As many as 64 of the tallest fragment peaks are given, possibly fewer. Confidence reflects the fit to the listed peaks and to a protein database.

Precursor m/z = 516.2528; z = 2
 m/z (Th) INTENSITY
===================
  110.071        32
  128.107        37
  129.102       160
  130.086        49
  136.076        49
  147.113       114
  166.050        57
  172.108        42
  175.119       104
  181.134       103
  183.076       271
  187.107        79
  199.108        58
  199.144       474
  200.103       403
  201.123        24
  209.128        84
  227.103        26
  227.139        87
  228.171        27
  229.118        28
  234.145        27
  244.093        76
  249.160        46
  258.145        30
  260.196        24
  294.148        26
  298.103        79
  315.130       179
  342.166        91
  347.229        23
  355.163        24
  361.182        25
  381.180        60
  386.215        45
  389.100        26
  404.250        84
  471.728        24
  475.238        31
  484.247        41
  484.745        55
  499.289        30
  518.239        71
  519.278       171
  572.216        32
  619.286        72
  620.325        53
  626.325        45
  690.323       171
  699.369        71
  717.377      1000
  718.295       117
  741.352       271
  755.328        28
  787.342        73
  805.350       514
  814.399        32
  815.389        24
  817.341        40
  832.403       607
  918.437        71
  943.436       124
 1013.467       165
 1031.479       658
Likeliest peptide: AQDPTN(+0.98)GSLK
Conf.: 99%
Lower-ranked matches: none found
Formula: C42H70N12O18
Theoretical neutral mass: 1030.4931 Da
Mass error: -2.0 ppm
Cleavages seen: 8 of 9
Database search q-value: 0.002
Stretches of unproven order: A1-Q2
Assigned peaks: 147.113 is y1 | 260.196 is y2 | 347.229 is y3 | 404.250 is y4 | 519.278 is y5 | 620.325 is y6 | 717.377 is y7 | 832.403 is y8 | 200.103 is b2 | 315.130 is b3 | 129.102 is y1-H2O | 130.086 is y1-NH3 | 699.369 is y7-H2O | 814.399 is y8-H2O | 943.436 is y9-NH3 | 471.728 is y9-H2O 2+ | 183.076 is b2-NH3 | 298.103 is b3-NH3 | 172.108 is a2 | 199.108 is internal PT | 201.123 is internal SL | 244.093 is internal QD | 258.145 is internal GSL

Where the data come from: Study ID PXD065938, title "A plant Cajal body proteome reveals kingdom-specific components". Biological source: Nicotiana benthamiana. Sample conditions: material: leaf nuclear fractions and isolated Cajal bodies; extract: fluorescence-activated sorted nuclei and particles, crosslink reversed; method: label-free, Orbitrap Exploris 480, top20 HCD; pooled peak list. The proteins were cleaved with trypsin. Where isotope peaks gave a fragment's charge, it was converted to its singly charged m/z.